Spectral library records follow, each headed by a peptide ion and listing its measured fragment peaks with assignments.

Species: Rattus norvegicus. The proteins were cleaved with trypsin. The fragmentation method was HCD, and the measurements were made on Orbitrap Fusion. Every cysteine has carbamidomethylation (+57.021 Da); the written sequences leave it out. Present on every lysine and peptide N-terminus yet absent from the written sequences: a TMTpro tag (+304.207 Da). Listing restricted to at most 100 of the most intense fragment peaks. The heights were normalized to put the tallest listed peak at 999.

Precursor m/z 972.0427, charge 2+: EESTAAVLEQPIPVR
120.081 39
158.092 47 y1-NH3
169.133 224 internal-PV-CO
175.119 472 y1
179.170 50
183.149 87
197.128 145 internal-PV
199.071 40
207.113 55
208.108 77
214.155 73
227.066 41
230.170 293
232.177 47
233.180 136
237.125 39
242.150 45 internal-AAV
243.134 39 internal-LE
248.194 41
257.161 65 y2-NH3
267.109 51
301.556 136
305.214 250 tag ion
311.208 90
320.135 44
322.177 43
323.224 43
339.202 79 internal-QPI
354.213 591 y3-NH3
371.192 82 internal-LEQ
371.240 432 y3
373.967 40
388.252 40
388.288 115
402.706 90
404.283 70
406.262 282 a1
411.711 60
434.257 558 b1
447.732 52
451.320 367
497.268 45
535.305 111 a2
563.299 309 b2
564.350 103 y5-NH3
566.347 125
581.377 333 y5
588.367 44
607.473 39
622.336 41 a3
624.280 39
632.321 74 b3-H2O
650.331 193 b3
659.405 70
664.843 49
674.398 45
691.425 241
692.407 326 y6-NH3
707.347 43
709.436 744 y6
721.096 93
723.383 73 a4
733.370 205 b4-H2O
751.379 212 b4
800.449 55
804.403 102 b5-H2O
822.417 294 b5
838.477 103 y7
875.436 44 b6-H2O
893.454 530 b6
951.564 222 y8
992.523 436 b7
1050.630 156 y9
1105.608 148 b8
1121.667 257 y10
1150.791 40
1192.706 211 y11
1234.649 135 b9
1293.749 136 y12
1362.708 62 b10
1380.784 404 y13
1509.825 283 y14
1639.871 69
1692.873 39
1696.894 52
1710.896 56
1713.906 88
1764.919 298
1768.928 85
1769.931 123
1770.934 242
1781.940 450
1782.940 999
1785.948 297
1786.952 469
1787.958 931
1812.933 44
1815.949 49
1816.364 47
1893.848 45
Assignment confidence: 99%

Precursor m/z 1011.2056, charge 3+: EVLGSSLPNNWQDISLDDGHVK
159.092 187 immonium W
167.082 45
167.093 32 internal-GH-CO
169.076 27
170.060 41
173.129 31 internal-SL-CO
195.077 32
195.088 115 internal-GH
201.123 36 internal-SL
207.124 26
209.140 32 internal-HV-CO
212.103 189 internal-PN
221.071 27
230.170 96
232.177 47
233.180 67
237.135 27 internal-HV
244.093 56 internal-QD
273.135 67 internal-NW-CO
281.125 34
282.120 25
294.156 35 internal-GHV
298.118 29
298.151 70
301.129 44 internal-NW
305.214 130 tag ion
309.119 81
310.114 70 internal-DGH
315.145 24 internal-WQ
326.146 297 internal-PNN
327.130 36
344.227 41 y3++
372.738 29 y4++
388.288 71
396.119 25
397.147 31
406.262 100 a1
409.183 25 internal-DGHV
413.145 36
425.141 39 internal-DDGH
430.172 42 internal-WQD
430.249 36 y5++
433.253 50
434.257 705 b1
450.177 61
450.316 55
451.320 999 y1
467.204 63
484.231 89
495.198 65
505.331 93 a2
512.225 103 internal-PNNW
524.210 30
527.188 32
532.322 41
533.326 626 b2
538.225 30
549.385 32
550.388 676 y2
597.263 44
606.230 28
607.247 30
618.414 34 a3
623.257 65
625.258 71
640.283 41 internal-PNNWQ
645.407 33
646.410 462 b3
687.447 153 y3
703.431 267 b4
721.259 48
724.326 45
728.694 33
738.284 110
744.469 378 y4
755.311 130 internal-PNNWQD
762.468 55 a5
772.452 137 b5-H2O
790.463 250 b5
825.372 26
831.489 29
841.475 98
847.484 29
849.500 100 a6
853.367 38
858.484 42
859.486 709
877.495 470 b6
944.574 70
962.585 137 a7
971.565 25
972.569 531 b7-H2O
974.523 152 y6
990.580 347 b7
1087.604 78 y7
1174.637 175 y8
1287.724 58 y9
1315.714 42 b10
1402.749 67 y10
1513.783 27 y11-NH3
Assignment confidence: 99%

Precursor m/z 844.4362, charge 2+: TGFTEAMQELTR
120.081 46 immonium F
144.077 42
149.074 21
158.092 88 y1-NH3
175.119 344 y1
179.170 39
187.144 22 internal-LT-CO
195.077 27
203.085 25 internal-AM
213.087 35 internal-TE-H2O
215.139 36 internal-LT
230.170 124
231.098 28 internal-TE
232.177 21
233.180 103
240.098 28 internal-QE-H2O
241.082 43
241.130 19
248.194 22
258.108 84 internal-QE
259.140 96 y2-NH3
260.106 58 internal-MQ
276.167 69 y2
302.134 43 internal-TEA
305.214 130 tag ion
326.171 27
331.143 29 internal-AMQ
347.198 50
353.181 20 internal-QEL-H2O
354.166 21
362.236 82
371.192 31 internal-QEL
372.122 25
372.224 47 y3-NH3
378.267 84 a1
388.252 21
389.149 54 internal-MQE
389.250 308 y3
406.262 228 b1
411.719 119
418.298 42
420.724 42
451.320 53
456.243 63
460.186 36 internal-EAMQ
463.283 95 b2
488.213 31
500.283 20 y4-H2O
518.293 78 y4
582.357 94 a3
610.352 120 b3
629.325 29 y5-NH3
637.265 22
646.352 66 y5
650.314 34
667.374 27
683.405 24 a4
693.389 60 b4-H2O
711.400 87 b4
725.098 22
777.392 76 y6
812.446 29 a5
822.429 36 b5-H2O
835.430 27 prec-H2O++
840.442 209 b5
848.429 471 y7
911.479 331 b6
977.472 78 y8
1042.520 110 b7
1078.519 110 y9
1170.579 41 b8
1225.588 56 y10
1282.609 205 y11
1299.620 44 b9
1383.656 74
1437.672 23
1438.673 25
1440.683 24
1455.694 56
1458.703 52
1465.688 41
1468.691 26
1471.702 31
1482.701 37
1483.701 95
1486.706 37
1488.717 50
1508.716 22
1509.707 218
1514.720 63
1515.723 166
1526.727 395
1527.726 999
1530.735 303
1532.745 357
1533.746 491
1554.725 26
1556.724 37
1558.730 25
1561.744 20
Assignment confidence: 99%

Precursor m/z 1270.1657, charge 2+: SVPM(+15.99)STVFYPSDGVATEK
120.081 13 immonium F
153.102 23
171.076 12
179.170 18
181.097 37
230.170 92
232.177 25
233.180 55
245.095 78 internal-PM(+15.99)
248.194 23
250.119 15
268.129 29
270.145 15
276.216 12
283.144 14
300.119 24 internal-PSD
304.230 12
305.214 142 tag ion
314.116 25 internal-PM(+15.99)S-H2O
332.127 29 internal-PM(+15.99)S
333.155 18
348.256 15
351.166 27
357.140 17 internal-PSDG
362.236 44
364.251 130 a1
369.177 12
374.236 204
388.288 40
391.244 19
392.246 999 b1
397.154 23
415.165 42
428.214 27
433.175 20 internal-PM(+15.99)ST
440.250 18
445.309 59
450.235 24
451.320 358 y1
456.209 28 internal-PSDGV
461.304 20
463.320 291 a2
468.245 22
473.304 189 b2-H2O
490.311 19
491.315 674 b2
504.249 15
514.232 24
527.246 14 internal-PSDGVA
532.244 14 internal-PM(+15.99)STV
562.352 30 y2-H2O
580.362 119 y2
588.368 18 b3
643.410 12
661.302 12
663.399 12 y3-H2O
671.405 55 b4-CH4SO
681.410 186 y3
730.442 12
734.436 22 y4-H2O
735.403 19 b4
752.447 185 y4
754.417 14
757.337 13
758.437 27 b5-CH4SO
815.457 16
841.475 42
851.515 16 y5
859.484 75 b6-CH4SO
890.527 15 y6-H2O
895.488 13 a6
903.442 13
905.471 27 b6-H2O
908.537 200 y6
923.482 21 b6
930.557 17
940.542 46
958.553 63 b7-CH4SO
976.480 14 y15++
1004.540 18 b7-H2O
1022.550 26 b7
1023.559 65 y7
1047.513 14
1052.531 14
1077.625 23
1105.622 72 b8-CH4SO
1106.624 72 b8-CH4SO M+1
1110.595 28 y8
1169.616 25 b8
1170.620 29 b8 M+1
1189.635 23 y9-H2O
1190.642 34
1207.648 197 y9
1240.689 19
1241.690 24
1353.701 12
1370.708 29 y10
1371.713 38 y10 M+1
1517.777 21 y11
1518.776 25 y11 M+1
Assignment confidence: 99%